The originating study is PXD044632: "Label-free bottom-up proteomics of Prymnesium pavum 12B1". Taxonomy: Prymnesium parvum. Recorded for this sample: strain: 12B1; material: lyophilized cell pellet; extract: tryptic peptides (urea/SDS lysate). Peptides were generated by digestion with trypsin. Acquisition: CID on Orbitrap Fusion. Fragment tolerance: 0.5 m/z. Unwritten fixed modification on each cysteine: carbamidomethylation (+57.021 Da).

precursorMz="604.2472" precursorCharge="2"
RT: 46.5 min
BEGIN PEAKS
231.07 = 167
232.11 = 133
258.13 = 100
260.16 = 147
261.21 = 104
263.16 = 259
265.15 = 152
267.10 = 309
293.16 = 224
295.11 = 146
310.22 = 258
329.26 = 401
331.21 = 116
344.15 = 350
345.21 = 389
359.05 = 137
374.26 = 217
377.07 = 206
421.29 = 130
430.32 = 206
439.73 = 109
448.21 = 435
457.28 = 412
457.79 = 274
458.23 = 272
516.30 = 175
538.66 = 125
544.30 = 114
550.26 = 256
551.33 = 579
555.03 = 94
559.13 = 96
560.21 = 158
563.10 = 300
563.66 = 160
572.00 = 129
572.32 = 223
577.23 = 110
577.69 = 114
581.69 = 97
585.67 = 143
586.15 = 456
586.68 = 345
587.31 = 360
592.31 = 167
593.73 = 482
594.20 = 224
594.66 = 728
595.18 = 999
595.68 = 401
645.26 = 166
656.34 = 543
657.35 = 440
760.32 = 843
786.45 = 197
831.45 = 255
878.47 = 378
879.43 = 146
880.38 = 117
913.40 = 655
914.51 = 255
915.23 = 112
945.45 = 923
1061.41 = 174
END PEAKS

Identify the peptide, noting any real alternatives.
DM[Oxidation]NADTSFYK - 99%

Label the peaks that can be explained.
b2+ 263.16 | y2-NH3+ 293.16 | y2+ 310.22 | b3-H2O+ 359.05 | b3+ 377.07 | b4+ 448.21 | y3+ 457.28 | y4+ 544.30 | b5+ 563.10 | precursor-H2O++ 595.18 | y5+ 645.26 | y6+ 760.32 | y7+ 831.45 | y8+ 945.45 | b9+ 1061.41

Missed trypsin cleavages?
Zero missed sites.

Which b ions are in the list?
b2, b3, b4, b5 and b9.